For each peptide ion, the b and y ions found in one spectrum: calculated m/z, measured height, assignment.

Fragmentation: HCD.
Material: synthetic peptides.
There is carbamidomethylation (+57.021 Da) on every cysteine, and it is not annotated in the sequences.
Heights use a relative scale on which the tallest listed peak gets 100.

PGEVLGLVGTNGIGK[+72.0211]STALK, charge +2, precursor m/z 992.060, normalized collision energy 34
147.113	23	y1
155.081	22	b2
260.197	18	y2
284.124	100	b3
331.234	22	y3
383.193	72	b4
432.282	11	y4
496.277	18	b5
519.314	25	y5
553.298	21	b6
666.382	21	b7
719.430	7	y6
765.451	9	b8
776.451	25	y7
889.535	7	y8
946.557	47	y9

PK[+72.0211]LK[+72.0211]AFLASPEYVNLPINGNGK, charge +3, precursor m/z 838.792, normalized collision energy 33
147.113	6	y1
204.134	11	y2
245.124	1	y5++
298.176	38	b2
306.192	8	b4++
318.177	10	y3
341.710	11	b5++
375.199	43	y4
411.260	40	b3
415.245	15	b6++
471.787	25	b7++
489.242	13	y5
507.305	9	b8++
550.821	6	b9++
611.376	44	b4
663.869	5	b11++
682.413	73	b5
829.482	100	b6
908.498	5	b15++
926.505	4	y9
942.566	42	b7
957.025	3	b16++
1013.603	32	b8
1100.635	42	b9
1326.730	16	b11
1489.794	2	b12

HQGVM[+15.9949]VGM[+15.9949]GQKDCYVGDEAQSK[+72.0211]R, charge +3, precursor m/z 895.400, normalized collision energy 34
175.119	19	y1
266.125	7	b2
375.235	5	y2
422.215	7	b4
462.267	12	y3
569.250	12	b5
590.326	8	y4
661.363	18	y5
668.318	13	b6
725.340	5	b7
790.405	19	y6
872.375	11	b8
905.432	9	y7
962.454	100	y8
1057.455	13	b10
1061.522	37	y9
1224.585	8	y10

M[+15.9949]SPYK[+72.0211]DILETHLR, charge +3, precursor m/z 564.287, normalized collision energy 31
175.119	88	y1
213.135	10	y3++
235.075	85	b2
263.658	23	y4++
288.203	34	y2
328.180	26	y5++
332.127	1	b3
348.157	2	b5++
384.722	32	y6++
405.671	10	b6++
425.262	49	y3
441.264	23	y7++
495.191	5	b4
498.777	7	y8++
526.310	77	y4
598.835	11	y9++
655.352	100	y5
680.367	49	y10++
695.307	10	b5
728.893	79	y11++
768.436	91	y6
810.334	20	b6
881.520	8	y7
923.418	6	b7
996.547	61	y8
1036.502	1	b8
1196.663	40	y9
1359.727	4	y10

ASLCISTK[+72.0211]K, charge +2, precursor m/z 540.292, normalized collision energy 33
147.113	76	y1
159.076	5	b2
272.160	100	b3
347.229	6	y2
448.277	50	y3
535.309	9	y4
648.393	6	y5

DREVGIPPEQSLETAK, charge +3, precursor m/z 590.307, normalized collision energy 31
147.113	24	y1
218.150	5	y2
272.135	2	b2
319.198	5	y3
335.680	1	b6++
384.206	1	b7++
401.178	2	b3
448.240	4	y4
497.254	1	b9++
500.246	1	b4
501.759	14	y9++
550.285	99	y10++
557.268	31	b5
561.324	3	y5
648.356	8	y6
670.352	100	b6
749.393	1	y14++
767.405	1	b7
776.415	8	y7
827.444	1	y15++
905.457	7	y8
993.500	1	b9
1002.510	28	y9
1099.563	7	y10
1121.559	1	b10
1321.675	1	b12

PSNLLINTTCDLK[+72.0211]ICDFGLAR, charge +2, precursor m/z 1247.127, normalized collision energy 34
175.119	32	y1
185.092	10	b2
246.156	6	y2
299.135	96	b3
359.240	3	y3
412.219	100	b4
416.262	14	y4
525.303	44	b5
563.330	65	y5
638.387	14	b6
678.357	9	y6
752.430	4	b7
770.368	7	y12++
853.478	3	b8
908.453	6	b15++
1855.868	11	y15

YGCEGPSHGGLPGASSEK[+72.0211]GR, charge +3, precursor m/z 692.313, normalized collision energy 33
175.119	7	y1
221.092	9	b2
232.140	5	y2
324.669	1	y5++
368.185	2	y6++
432.257	13	y3
480.741	66	y9++
561.299	11	y4
567.187	2	b5
648.331	25	y5
662.834	5	y13++
706.350	1	y14++
735.363	45	y6
754.876	6	y15++
783.387	19	y16++
806.400	22	y7
847.908	8	y17++
863.422	59	y8
945.352	5	b9
956.434	9	y19++
960.474	100	y9
1002.373	2	b10
1073.559	3	y10
1130.580	8	y11
1187.601	21	y12
1324.660	2	y13
1411.692	2	y14
1565.767	1	y16

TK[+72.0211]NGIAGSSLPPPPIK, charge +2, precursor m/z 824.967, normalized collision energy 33
147.113	5	y1
260.197	2	y2
302.171	38	b2
357.250	5	y3
416.214	12	b3
454.302	30	y4
473.235	13	b4
551.355	26	y5
586.320	3	b5
648.408	100	y6
761.492	3	y7
801.410	1	b8
848.524	4	y8
935.556	7	y9
992.578	37	y10
1001.526	5	b10
1063.615	63	y11
1176.699	7	y12
1233.720	15	y13
1347.763	27	y14

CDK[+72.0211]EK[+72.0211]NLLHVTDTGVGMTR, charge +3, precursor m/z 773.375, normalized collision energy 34
175.119	24	y1
276.167	5	y2
407.207	2	y3
464.229	17	y4
563.297	4	y5
587.288	26	y11++
620.318	17	y6
643.830	4	y12++
700.372	5	y13++
721.366	57	y7
757.393	13	y14++
836.393	25	y8
857.451	25	y15++
921.973	20	y16++
937.441	100	y9
956.459	2	b16++
1022.031	14	y17++
1036.509	73	y10
1079.544	6	y18++
1173.568	72	y11
1282.610	3	b9
1286.652	19	y12
1399.736	4	y13
1513.779	4	y14
1713.895	2	y15

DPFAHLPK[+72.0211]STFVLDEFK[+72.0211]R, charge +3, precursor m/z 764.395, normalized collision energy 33
175.119	16	y1
213.087	4	b2
360.155	5	b3
375.235	6	y2
431.193	3	b4
440.232	2	y6++
489.756	27	b8++
522.303	20	y3
533.272	4	b9++
568.251	13	b5
583.796	3	b10++
651.346	40	y4
657.330	3	b11++
657.340	3	y10++
681.336	46	b6
766.373	85	y5
778.388	4	b7
805.925	2	y12++
879.457	100	y6
978.504	60	b8
978.525	60	y7
1065.536	5	b9
1125.594	22	y8
1166.584	11	b10
1226.642	6	y9
1313.652	16	b11
1313.674	16	y10
1412.721	5	b12
1610.842	2	y12